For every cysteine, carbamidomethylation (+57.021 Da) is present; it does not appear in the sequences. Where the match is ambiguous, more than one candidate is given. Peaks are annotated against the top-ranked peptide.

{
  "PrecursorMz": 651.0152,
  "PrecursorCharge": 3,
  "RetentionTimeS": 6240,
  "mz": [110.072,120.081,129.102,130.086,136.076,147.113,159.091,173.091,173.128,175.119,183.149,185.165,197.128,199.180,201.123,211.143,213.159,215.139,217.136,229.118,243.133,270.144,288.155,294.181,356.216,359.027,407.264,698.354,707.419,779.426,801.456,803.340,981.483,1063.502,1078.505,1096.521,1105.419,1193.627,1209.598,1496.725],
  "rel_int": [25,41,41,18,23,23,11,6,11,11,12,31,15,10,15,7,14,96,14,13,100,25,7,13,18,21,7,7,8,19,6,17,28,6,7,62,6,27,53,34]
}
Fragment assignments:
ion	m/z
y1	147.113
y2	294.181
y3	407.264
y6	779.426
y8	981.483
y9	1096.521
y10	1209.598
y13	1496.725
b2	243.133
b3	356.216
y1-18	129.102
y1-17	130.086
y9-18	1078.505
a2	215.139
internal SL-28	173.128
internal LV-28	185.165
internal SL	201.123
internal LV	213.159
internal LD	229.118
internal SSL-18	270.144
internal SSL	288.155
imm(F)	120.081
Top candidate: LELVSSLLDSDEKDLFK - 99%
PTMs: none; Molecular formula: C87H143N19O31; Monoisotopic mass: 1950.0197 Da; Share of listed intensity explained: 74%; Backbone bonds with an ion: 10 of 16; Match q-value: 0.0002; Taxon: Apis mellifera; Observed mass: 1950.024 Da; Order not fixed by the main ion series: L1-E2, S5-L7, S10-D11, E12-D14

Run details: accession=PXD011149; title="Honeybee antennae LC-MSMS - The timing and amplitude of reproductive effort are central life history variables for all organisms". Organism(s): Apis mellifera. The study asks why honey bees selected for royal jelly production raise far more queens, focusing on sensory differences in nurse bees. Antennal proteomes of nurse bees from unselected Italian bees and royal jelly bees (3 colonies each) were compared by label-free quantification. Proteins were cut into peptides with trypsin. The experiment used Q Exactive as its mass spectrometer.